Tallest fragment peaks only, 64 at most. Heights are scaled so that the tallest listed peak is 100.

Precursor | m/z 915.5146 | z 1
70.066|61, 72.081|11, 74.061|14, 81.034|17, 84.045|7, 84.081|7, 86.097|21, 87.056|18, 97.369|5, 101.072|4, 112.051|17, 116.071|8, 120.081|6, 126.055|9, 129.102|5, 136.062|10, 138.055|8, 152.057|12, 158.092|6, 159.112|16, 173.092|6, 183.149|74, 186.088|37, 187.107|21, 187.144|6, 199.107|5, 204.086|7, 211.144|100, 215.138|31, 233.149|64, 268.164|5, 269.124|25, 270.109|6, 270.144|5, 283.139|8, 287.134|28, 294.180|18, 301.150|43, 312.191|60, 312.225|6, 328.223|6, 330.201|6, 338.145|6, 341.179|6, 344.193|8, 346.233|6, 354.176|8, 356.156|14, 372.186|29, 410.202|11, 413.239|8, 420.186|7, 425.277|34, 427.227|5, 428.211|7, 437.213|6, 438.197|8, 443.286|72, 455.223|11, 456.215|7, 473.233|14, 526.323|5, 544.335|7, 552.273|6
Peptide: SVNATPLTI - good or AGATATPITI - speculative
More than one peptide fits the precursor and some of the fragments.
Modified residues: none | Chemical formula: C40H70N10O14 | Calculated monoisotopic mass: 914.5073 Da | Bonds covered: 6 of 8 | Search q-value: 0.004 | Precursor neutral mass: 914.507 Da | Stretches of unproven order: S1-V2, T8-I9
What each peak is for the first candidate: [(70.066, "imm(P)"), (72.081, "imm(V)"), (74.061, "imm(T)"), (86.097, "imm(L/I)"), (87.056, "imm(N)"), (159.112, "a2"), (187.107, "b2"), (215.138, "y2-H2O"), (233.149, "y2"), (269.124, "NAT-H2O internal"), (270.144, "ATP internal"), (287.134, "NAT internal"), (294.180, "TPL-H2O internal"), (301.150, "b3"), (312.191, "TPL internal"), (328.223, "y3-H2O"), (344.193, "a4"), (346.233, "y3"), (354.176, "b4-H2O"), (372.186, "b4"), (413.239, "TPLT internal"), (425.277, "y4-H2O"), (443.286, "y4"), (455.223, "b5-H2O"), (473.233, "b5"), (526.323, "y5-H2O"), (544.335, "y5"), (552.273, "b6-H2O")]

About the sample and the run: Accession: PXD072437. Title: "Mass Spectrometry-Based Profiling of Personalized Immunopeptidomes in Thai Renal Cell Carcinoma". Organism(s): Homo sapiens. Immunopeptidomes of renal cell carcinoma tumours from 13 patients were profiled to find tumour-specific HLA class I ligands and neoantigens. Patient exome sequencing gave personalised protein databases. Peptides were identified by database search and de novo sequencing, and each tumour's peptides were fractionated and run as a fraction series. No protease was added before measurement. These spectra were measured on Q Exactive HF.